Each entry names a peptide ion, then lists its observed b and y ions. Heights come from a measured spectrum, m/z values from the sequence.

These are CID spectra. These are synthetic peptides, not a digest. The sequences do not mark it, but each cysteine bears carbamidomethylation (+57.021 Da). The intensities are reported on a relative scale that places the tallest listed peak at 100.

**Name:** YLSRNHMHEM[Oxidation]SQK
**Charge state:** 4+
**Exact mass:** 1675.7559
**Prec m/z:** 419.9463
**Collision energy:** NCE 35
| peak | M/Z | relative abundance | annotation |
| --- | --- | --- | --- |
| 1 | 138.089 | 1 | y2 2+ |
| 2 | 147.113 | 1 | y1 |
| 3 | 255.123 | 1 | y4 2+ |
| 4 | 259.118 | 1 | y6 3+ |
| 5 | 260.648 | 1 | b4 2+ |
| 6 | 275.171 | 1 | y2 |
| 7 | 277.155 | 4 | b2 |
| 8 | 301.482 | 1 | b7 3+ |
| 9 | 302.798 | 1 | y7 3+ |
| 10 | 317.669 | 1 | b5 2+ |
| 11 | 319.644 | 1 | y5 2+ |
| 12 | 347.168 | 1 | b8 3+ |
| 13 | 348.485 | 1 | y8 3+ |
| 14 | 362.203 | 2 | y3 |
| 15 | 364.187 | 1 | b3 |
| 16 | 386.198 | 2 | b6 2+ |
| 17 | 388.174 | 1 | y6 2+ |
| 18 | 390.182 | 1 | b9 3+ |
| 19 | 438.533 | 1 | y10 3+ |
| 20 | 439.194 | 1 | b10 3+ |
| 21 | 451.719 | 1 | b7 2+ |
| 22 | 453.694 | 2 | y7 2+ |
| 23 | 467.543 | 100 | y11 3+ |
| 24 | 505.238 | 49 | y12 3+ |
| 25 | 509.239 | 1 | y4 |
| 26 | 510.891 | 2 | b12 3+ |
| 27 | 520.248 | 4 | b8 2+ |
| 28 | 520.288 | 4 | b4 |
| 29 | 522.224 | 1 | y8 2+ |
| 30 | 579.245 | 1 | y9 2+ |
| 31 | 584.769 | 1 | b9 2+ |
| 32 | 634.331 | 1 | b5 |
| 33 | 638.281 | 1 | y5 |
| 34 | 657.296 | 1 | y10 2+ |
| 35 | 658.287 | 1 | b10 2+ |
| 36 | 701.803 | 1 | b11 2+ |
| 37 | 757.354 | 1 | y12 2+ |
| 38 | 771.390 | 1 | b6 |
| 39 | 775.340 | 1 | y6 |
| 40 | 902.430 | 1 | b7 |
| 41 | 906.381 | 1 | y7 |
| 42 | 1039.489 | 1 | b8 |

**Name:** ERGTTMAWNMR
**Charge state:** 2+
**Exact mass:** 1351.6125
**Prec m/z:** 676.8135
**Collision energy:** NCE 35
| peak | M/Z | relative abundance | annotation |
| --- | --- | --- | --- |
| 1 | 273.138 | 1 | b5 2+ |
| 2 | 286.151 | 5 | b2 |
| 3 | 306.159 | 5 | y2 |
| 4 | 339.163 | 1 | y5 2+ |
| 5 | 343.172 | 3 | b3 |
| 6 | 374.176 | 2 | b7 2+ |
| 7 | 420.202 | 4 | y3 |
| 8 | 444.220 | 4 | b4 |
| 9 | 455.207 | 2 | y7 2+ |
| 10 | 467.216 | 3 | b8 2+ |
| 11 | 524.237 | 3 | b9 2+ |
| 12 | 534.242 | 3 | y9 2+ |
| 13 | 545.268 | 7 | b5 |
| 14 | 589.758 | 7 | b10 2+ |
| 15 | 606.282 | 11 | y4 |
| 16 | 612.292 | 100 | y10 2+ |
| 17 | 747.345 | 8 | b7 |
| 18 | 808.359 | 9 | y6 |
| 19 | 909.407 | 7 | y7 |
| 20 | 933.425 | 7 | b8 |
| 21 | 1010.455 | 4 | y8 |
| 22 | 1047.468 | 6 | b9 |
| 23 | 1067.476 | 21 | y9 |
| 24 | 1178.508 | 12 | b10 |
| 25 | 1223.577 | 2 | y10 |

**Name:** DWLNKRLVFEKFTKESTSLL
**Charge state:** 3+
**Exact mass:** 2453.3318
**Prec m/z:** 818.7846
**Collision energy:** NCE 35
| peak | M/Z | relative abundance | annotation |
| --- | --- | --- | --- |
| 1 | 245.186 | 2 | y2 |
| 2 | 302.114 | 12 | b2 |
| 3 | 329.171 | 1 | b5 2+ |
| 4 | 332.218 | 1 | y3 |
| 5 | 389.221 | 3 | y7 2+ |
| 6 | 407.222 | 3 | b6 2+ |
| 7 | 415.198 | 5 | b3 |
| 8 | 433.266 | 2 | y4 |
| 9 | 463.764 | 3 | b7 2+ |
| 10 | 513.279 | 8 | y9 2+ |
| 11 | 513.298 | 8 | b8 2+ |
| 12 | 520.298 | 3 | y5 |
| 13 | 529.241 | 5 | b4 |
| 14 | 577.327 | 9 | y10 2+ |
| 15 | 586.832 | 11 | b9 2+ |
| 16 | 641.848 | 6 | y11 2+ |
| 17 | 649.340 | 7 | y6 |
| 18 | 651.354 | 25 | b10 2+ |
| 19 | 657.336 | 3 | b5 |
| 20 | 715.382 | 100 | y12 2+ |
| 21 | 715.401 | 100 | b11 2+ |
| 22 | 764.917 | 10 | y13 2+ |
| 23 | 777.435 | 23 | y7 |
| 24 | 788.935 | 44 | b12 2+ |
| 25 | 813.437 | 1 | b6 |
| 26 | 821.459 | 2 | y14 2+ |
| 27 | 839.459 | 35 | b13 2+ |
| 28 | 878.483 | 25 | y8 |
| 29 | 899.509 | 14 | y15 2+ |
| 30 | 903.507 | 32 | b14 2+ |
| 31 | 926.521 | 3 | b7 |
| 32 | 963.557 | 15 | y16 2+ |
| 33 | 968.028 | 22 | b15 2+ |
| 34 | 1011.544 | 52 | b16 2+ |
| 35 | 1020.578 | 32 | y17 2+ |
| 36 | 1025.551 | 64 | y9 |
| 37 | 1025.589 | 64 | b8 |
| 38 | 1062.068 | 41 | b17 2+ |
| 39 | 1077.120 | 20 | y18 2+ |
| 40 | 1105.584 | 56 | b18 2+ |
| 41 | 1153.646 | 23 | y10 |
| 42 | 1162.126 | 50 | b19 2+ |
| 43 | 1172.657 | 7 | b9 |
| 44 | 1282.689 | 4 | y11 |
| 45 | 1301.700 | 11 | b10 |
| 46 | 1429.757 | 5 | y12 |
| 47 | 1429.795 | 5 | b11 |
| 48 | 1576.863 | 1 | b12 |
| 49 | 1641.910 | 1 | y14 |

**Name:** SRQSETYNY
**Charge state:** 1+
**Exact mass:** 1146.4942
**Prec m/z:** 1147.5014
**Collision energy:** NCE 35
| peak | M/Z | relative abundance | annotation |
| --- | --- | --- | --- |
| 1 | 372.199 | 6 | b3 |
| 2 | 459.187 | 10 | y3 |
| 3 | 459.231 | 10 | b4 |
| 4 | 560.235 | 23 | y4 |
| 5 | 588.274 | 57 | b5 |
| 6 | 689.278 | 16 | y5 |
| 7 | 689.321 | 16 | b6 |
| 8 | 776.310 | 1 | y6 |
| 9 | 852.385 | 25 | b7 |
| 10 | 904.368 | 4 | y7 |
| 11 | 966.428 | 100 | b8 |
| 12 | 1060.469 | 8 | y8 |

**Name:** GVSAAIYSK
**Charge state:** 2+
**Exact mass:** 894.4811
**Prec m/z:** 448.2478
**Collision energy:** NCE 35
| peak | M/Z | relative abundance | annotation |
| --- | --- | --- | --- |
| 1 | 147.113 | 17 | y1 |
| 2 | 157.097 | 23 | b2 |
| 3 | 234.145 | 6 | y2 |
| 4 | 244.129 | 7 | b3 |
| 5 | 291.168 | 1 | y5 2+ |
| 6 | 315.166 | 7 | b4 |
| 7 | 326.687 | 1 | y6 2+ |
| 8 | 370.203 | 19 | y7 2+ |
| 9 | 386.203 | 12 | b5 |
| 10 | 397.208 | 15 | y3 |
| 11 | 419.737 | 10 | y8 2+ |
| 12 | 499.287 | 13 | b6 |
| 13 | 510.292 | 21 | y4 |
| 14 | 581.329 | 27 | y5 |
| 15 | 652.366 | 15 | y6 |
| 16 | 662.351 | 6 | b7 |
| 17 | 739.398 | 100 | y7 |
| 18 | 749.383 | 39 | b8 |
| 19 | 838.467 | 1 | y8 |

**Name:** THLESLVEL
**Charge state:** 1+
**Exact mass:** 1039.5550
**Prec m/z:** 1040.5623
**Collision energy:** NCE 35
| peak | M/Z | relative abundance | annotation |
| --- | --- | --- | --- |
| 1 | 352.198 | 5 | b3 |
| 2 | 473.297 | 1 | y4 |
| 3 | 481.241 | 8 | b4 |
| 4 | 560.329 | 1 | y5 |
| 5 | 568.273 | 7 | b5 |
| 6 | 681.357 | 42 | b6 |
| 7 | 689.372 | 1 | y6 |
| 8 | 780.425 | 100 | b7 |
| 9 | 802.456 | 3 | y7 |
| 10 | 909.468 | 90 | b8 |
| 11 | 939.515 | 1 | y8 |

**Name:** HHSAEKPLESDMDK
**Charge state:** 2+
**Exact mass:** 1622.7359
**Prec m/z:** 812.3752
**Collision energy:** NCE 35
| peak | M/Z | relative abundance | annotation |
| --- | --- | --- | --- |
| 1 | 262.140 | 3 | y2 |
| 2 | 275.125 | 48 | b2 |
| 3 | 362.157 | 4 | b3 |
| 4 | 393.180 | 19 | y3 |
| 5 | 394.196 | 2 | b7 2+ |
| 6 | 433.194 | 3 | b4 |
| 7 | 508.207 | 3 | y4 |
| 8 | 531.760 | 2 | y9 2+ |
| 9 | 562.237 | 15 | b5 |
| 10 | 595.239 | 20 | y5 |
| 11 | 596.282 | 10 | y10 2+ |
| 12 | 616.289 | 1 | b11 2+ |
| 13 | 631.800 | 4 | y11 2+ |
| 14 | 675.316 | 10 | y12 2+ |
| 15 | 690.332 | 39 | b6 |
| 16 | 724.282 | 12 | y6 |
| 17 | 739.322 | 69 | b13 2+ |
| 18 | 743.846 | 100 | y13 2+ |
| 19 | 787.385 | 2 | b7 |
| 20 | 900.469 | 7 | b8 |
| 21 | 934.419 | 52 | y8 |
| 22 | 1029.511 | 18 | b9 |
| 23 | 1062.514 | 25 | y9 |
| 24 | 1116.543 | 4 | b10 |
| 25 | 1191.556 | 10 | y10 |
| 26 | 1231.570 | 20 | b11 |
| 27 | 1262.593 | 28 | y11 |
| 28 | 1349.625 | 97 | y12 |
| 29 | 1362.611 | 3 | b12 |
| 30 | 1477.638 | 5 | b13 |
| 31 | 1486.684 | 1 | y13 |

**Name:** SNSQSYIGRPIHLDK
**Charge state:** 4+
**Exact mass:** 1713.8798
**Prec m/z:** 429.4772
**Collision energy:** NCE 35
| peak | M/Z | relative abundance | annotation |
| --- | --- | --- | --- |
| 1 | 147.113 | 1 | y1 |
| 2 | 171.432 | 1 | y4 3+ |
| 3 | 188.116 | 1 | y3 2+ |
| 4 | 202.082 | 16 | b2 |
| 5 | 241.478 | 1 | y6 3+ |
| 6 | 256.645 | 1 | y4 2+ |
| 7 | 262.140 | 1 | y2 |
| 8 | 289.114 | 3 | b3 |
| 9 | 293.512 | 1 | y7 3+ |
| 10 | 312.519 | 1 | y8 3+ |
| 11 | 313.187 | 1 | y5 2+ |
| 12 | 350.214 | 5 | y9 3+ |
| 13 | 361.713 | 1 | y6 2+ |
| 14 | 375.224 | 16 | y3 |
| 15 | 404.568 | 10 | y10 3+ |
| 16 | 417.173 | 5 | b4 |
| 17 | 433.579 | 5 | y11 3+ |
| 18 | 447.562 | 1 | b12 3+ |
| 19 | 468.275 | 30 | y8 2+ |
| 20 | 476.265 | 11 | y12 3+ |
| 21 | 485.256 | 1 | b13 3+ |
| 22 | 497.241 | 1 | b9 2+ |
| 23 | 504.205 | 1 | b5 |
| 24 | 505.276 | 100 | y13 3+ |
| 25 | 512.283 | 2 | y4 |
| 26 | 523.599 | 3 | b14 3+ |
| 27 | 524.817 | 49 | y9 2+ |
| 28 | 545.767 | 1 | b10 2+ |
| 29 | 602.309 | 1 | b11 2+ |
| 30 | 606.348 | 8 | y10 2+ |
| 31 | 625.367 | 1 | y5 |
| 32 | 649.864 | 36 | y11 2+ |
| 33 | 667.268 | 1 | b6 |
| 34 | 713.894 | 1 | y12 2+ |
| 35 | 722.420 | 1 | y6 |
| 36 | 727.381 | 1 | b13 2+ |
| 37 | 757.410 | 1 | y13 2+ |
| 38 | 837.374 | 1 | b8 |

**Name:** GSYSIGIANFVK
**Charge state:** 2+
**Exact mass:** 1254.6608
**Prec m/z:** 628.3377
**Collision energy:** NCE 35
| peak | M/Z | relative abundance | annotation |
| --- | --- | --- | --- |
| 1 | 246.181 | 2 | y2 |
| 2 | 308.124 | 1 | b3 |
| 3 | 346.211 | 1 | y6 2+ |
| 4 | 393.250 | 6 | y3 |
| 5 | 395.156 | 4 | b4 |
| 6 | 431.263 | 1 | y8 2+ |
| 7 | 474.779 | 1 | y9 2+ |
| 8 | 507.293 | 20 | y4 |
| 9 | 508.240 | 17 | b5 |
| 10 | 556.311 | 10 | y10 2+ |
| 11 | 565.262 | 3 | b6 |
| 12 | 578.330 | 30 | y5 |
| 13 | 599.827 | 7 | y11 2+ |
| 14 | 678.346 | 10 | b7 |
| 15 | 691.414 | 13 | y6 |
| 16 | 748.435 | 100 | y7 |
| 17 | 749.383 | 45 | b8 |
| 18 | 861.519 | 12 | y8 |
| 19 | 863.426 | 4 | b9 |
| 20 | 948.551 | 10 | y9 |
| 21 | 1010.494 | 3 | b10 |
| 22 | 1109.563 | 9 | b11 |
| 23 | 1111.615 | 1 | y10 |